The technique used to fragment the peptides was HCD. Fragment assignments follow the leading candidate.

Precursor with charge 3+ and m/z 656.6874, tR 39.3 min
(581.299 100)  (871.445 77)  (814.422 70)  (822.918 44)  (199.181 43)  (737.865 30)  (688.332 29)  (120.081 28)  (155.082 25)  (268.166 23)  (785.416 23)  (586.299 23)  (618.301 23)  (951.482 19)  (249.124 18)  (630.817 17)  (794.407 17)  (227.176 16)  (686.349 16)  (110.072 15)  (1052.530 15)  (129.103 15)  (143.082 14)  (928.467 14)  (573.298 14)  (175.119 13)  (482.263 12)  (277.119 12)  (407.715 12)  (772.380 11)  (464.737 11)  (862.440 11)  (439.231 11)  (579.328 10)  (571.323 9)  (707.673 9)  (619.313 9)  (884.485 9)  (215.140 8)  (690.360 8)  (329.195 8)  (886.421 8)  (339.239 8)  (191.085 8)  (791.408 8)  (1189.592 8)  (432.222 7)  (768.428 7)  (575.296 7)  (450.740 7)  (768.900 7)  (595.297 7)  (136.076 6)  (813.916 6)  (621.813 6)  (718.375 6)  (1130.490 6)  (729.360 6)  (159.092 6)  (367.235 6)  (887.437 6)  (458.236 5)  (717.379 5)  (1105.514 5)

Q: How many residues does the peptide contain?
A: It contains 18 residues.

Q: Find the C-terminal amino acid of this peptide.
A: Arginine, R.

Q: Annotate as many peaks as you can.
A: 110.072 [imm(H)]; 155.082 [internal PG]; 159.092 [imm(W)]; 175.119 [y1]; 199.181 [a2]; 227.176 [b2]; 268.166 [internal LPG]; 367.235 [internal PGLV]; 407.715 [y7++]; 432.222 [y4]; 482.263 [internal PGLVD]; 581.299 [y16+++]; 586.299 [y10-H2O++]; 595.297 [y10++]; 618.301 [y5]; 621.813 [y11-H2O++]; 630.817 [y11++]; 688.332 [y12++]; 737.865 [y13++]; 794.407 [y14++]; 813.916 [y15-H2O++]; 814.422 [y7]; 822.918 [y15++]; 862.440 [y16-H2O++]; 871.445 [y16++]; 951.482 [y8]; 1052.530 [y9]; 1189.592 [y10]

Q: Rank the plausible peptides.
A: ILPGLVDAHTHPVWAGER, probability 99%